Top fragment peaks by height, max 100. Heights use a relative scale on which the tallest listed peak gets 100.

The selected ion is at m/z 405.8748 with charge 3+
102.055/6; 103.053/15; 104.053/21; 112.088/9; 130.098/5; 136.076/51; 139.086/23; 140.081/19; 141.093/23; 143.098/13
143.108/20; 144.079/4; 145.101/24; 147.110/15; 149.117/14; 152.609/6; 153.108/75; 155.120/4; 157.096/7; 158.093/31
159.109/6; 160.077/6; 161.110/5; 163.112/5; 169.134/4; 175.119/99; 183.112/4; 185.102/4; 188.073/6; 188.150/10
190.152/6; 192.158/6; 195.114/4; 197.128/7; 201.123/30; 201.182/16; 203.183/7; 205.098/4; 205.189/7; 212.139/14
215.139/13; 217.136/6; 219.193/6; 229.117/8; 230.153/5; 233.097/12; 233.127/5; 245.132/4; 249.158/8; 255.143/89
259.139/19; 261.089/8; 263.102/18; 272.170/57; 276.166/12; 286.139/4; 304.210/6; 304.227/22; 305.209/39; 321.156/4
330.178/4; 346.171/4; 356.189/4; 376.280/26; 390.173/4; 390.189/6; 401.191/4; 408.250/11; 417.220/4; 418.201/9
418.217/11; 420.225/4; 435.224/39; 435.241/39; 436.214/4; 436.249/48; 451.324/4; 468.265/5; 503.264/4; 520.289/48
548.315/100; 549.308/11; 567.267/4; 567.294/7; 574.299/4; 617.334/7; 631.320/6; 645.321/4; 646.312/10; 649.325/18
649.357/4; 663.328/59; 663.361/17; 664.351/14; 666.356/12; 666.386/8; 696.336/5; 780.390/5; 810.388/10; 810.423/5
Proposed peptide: (itraq8)-MMEIMTR
Confidence: fairly high, 95%
Could also be: none in contention
Mods: an iTRAQ 8-plex tag on the N-terminus; Formula: C43[13C]7H90N13[15N]O14S3; Monoisotopic mass: 1214.6128 Da; Precursor mass error: -8.4 ppm; Cleavages seen: 5 of 6; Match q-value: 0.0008; Precursor neutral mass: 1214.603 Da; Order not fixed by the main ion series: I4-M5
Explained peaks:
* 175.12 = y1 +R
* 276.17 = y2 +T
* 520.29 = y4 +IM
* 649.33 = y5 +E
* 436.25 = b1 +(itraq8)-M
* 567.29 = b2 +M
* 696.34 = b3 +E
* 158.09 = y1-NH3
* 259.14 = y2-NH3
* 503.26 = y4-NH3
* 631.32 = y5-H2O
* 102.06 = imm(E)
* 104.05 = imm(M)
* 112.09 = imm(R-NH3)

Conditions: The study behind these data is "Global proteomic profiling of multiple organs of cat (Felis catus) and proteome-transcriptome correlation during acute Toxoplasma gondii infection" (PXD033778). The sample analysed here came from Felis catus. The sample: time: 7 days post-infection. The protease used was trypsin. Run on TripleTOF 5600.